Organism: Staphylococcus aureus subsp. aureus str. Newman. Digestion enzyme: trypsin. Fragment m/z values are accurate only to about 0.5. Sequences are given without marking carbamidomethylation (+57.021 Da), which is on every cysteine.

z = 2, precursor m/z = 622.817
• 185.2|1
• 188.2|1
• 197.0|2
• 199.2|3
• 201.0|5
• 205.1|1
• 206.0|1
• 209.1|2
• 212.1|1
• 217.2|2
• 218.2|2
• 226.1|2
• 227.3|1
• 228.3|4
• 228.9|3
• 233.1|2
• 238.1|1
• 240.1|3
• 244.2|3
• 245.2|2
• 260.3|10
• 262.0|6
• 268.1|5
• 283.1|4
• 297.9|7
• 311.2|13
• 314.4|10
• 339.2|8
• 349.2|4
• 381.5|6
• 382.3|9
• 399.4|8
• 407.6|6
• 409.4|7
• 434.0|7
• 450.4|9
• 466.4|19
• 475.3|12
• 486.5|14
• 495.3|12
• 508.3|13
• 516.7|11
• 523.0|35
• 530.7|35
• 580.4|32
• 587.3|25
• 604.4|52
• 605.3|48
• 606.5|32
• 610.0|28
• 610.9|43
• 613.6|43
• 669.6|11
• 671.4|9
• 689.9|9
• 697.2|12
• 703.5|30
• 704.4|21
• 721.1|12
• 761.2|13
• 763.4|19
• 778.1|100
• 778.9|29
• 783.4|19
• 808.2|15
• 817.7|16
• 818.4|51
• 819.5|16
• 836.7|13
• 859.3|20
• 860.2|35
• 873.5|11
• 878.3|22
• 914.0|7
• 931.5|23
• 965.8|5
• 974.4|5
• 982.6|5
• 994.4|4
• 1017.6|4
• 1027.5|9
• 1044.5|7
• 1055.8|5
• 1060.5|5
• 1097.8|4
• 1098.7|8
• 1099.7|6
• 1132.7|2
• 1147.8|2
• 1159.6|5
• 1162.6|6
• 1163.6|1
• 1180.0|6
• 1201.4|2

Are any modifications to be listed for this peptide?
No, none to report.

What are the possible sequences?
AEILGHENYAK
How sure: 99%

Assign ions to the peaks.
218.2  y2
311.2  b6^2
314.4  b3
399.4  a4
466.4  b5-18 or y8^2
495.3  y4
523.0  y9^2
587.3  y10^2
613.6  precursor-18^2
761.2  y6
818.4  y7
819.5  y7+i
931.5  y8
1027.5  b9
1044.5  y9
1098.7  b10
1099.7  b10+i

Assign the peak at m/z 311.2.
m/z 311.2 represents b6^2, namely the first 6 residues (AEILGH), charge 2+.

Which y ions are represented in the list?
y2, y4, y6, y7, y8, y9 and y10.